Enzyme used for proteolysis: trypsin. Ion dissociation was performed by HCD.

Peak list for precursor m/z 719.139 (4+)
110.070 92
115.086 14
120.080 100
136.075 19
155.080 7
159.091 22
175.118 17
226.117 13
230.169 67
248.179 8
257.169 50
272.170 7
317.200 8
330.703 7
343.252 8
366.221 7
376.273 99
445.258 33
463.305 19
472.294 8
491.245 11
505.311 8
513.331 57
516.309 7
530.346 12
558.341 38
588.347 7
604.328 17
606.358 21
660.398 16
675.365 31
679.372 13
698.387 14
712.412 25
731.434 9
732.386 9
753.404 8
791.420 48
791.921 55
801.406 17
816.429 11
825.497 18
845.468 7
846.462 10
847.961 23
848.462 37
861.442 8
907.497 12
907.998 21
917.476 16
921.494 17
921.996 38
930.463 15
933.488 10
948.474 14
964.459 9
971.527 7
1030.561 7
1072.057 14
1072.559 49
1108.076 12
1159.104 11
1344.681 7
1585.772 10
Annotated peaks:
immonium H 110.070
immonium F 120.080
PG internal 155.080
cleaved tag 230.169
y2(2+) 257.169
b1 317.200
y3(2+) 330.703
y4(2+) 366.221
y1 376.273
b2 445.258
y2 513.331
a3 530.346
b3 558.341
y3 660.398
b5 712.412
y4 731.434
b13(2+) 791.420
b13(2+) isotope 791.921
b6 825.497
y5 846.462
b14(2+) 847.961
b14(2+) isotope 848.462
b15(2+) 921.494
y6 933.488
b18(2+) 1072.057
y17-H2O(2+) 1072.559
Top hit: (tmt)-SQLPGIIAEGRDDLFVSDAFHK(tmt)
Reliability: almost certain
Modified residues: a TMT 6/10/11-plex tag on the N-terminus and a TMT 6/10/11-plex tag on K22 | Molecular formula: C124[13C]8H207N31[15N]2O38 | Backbone bonds with an ion: 14 of 21 | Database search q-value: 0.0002 | Order not shown by the fragments: P4-G5, I7-D13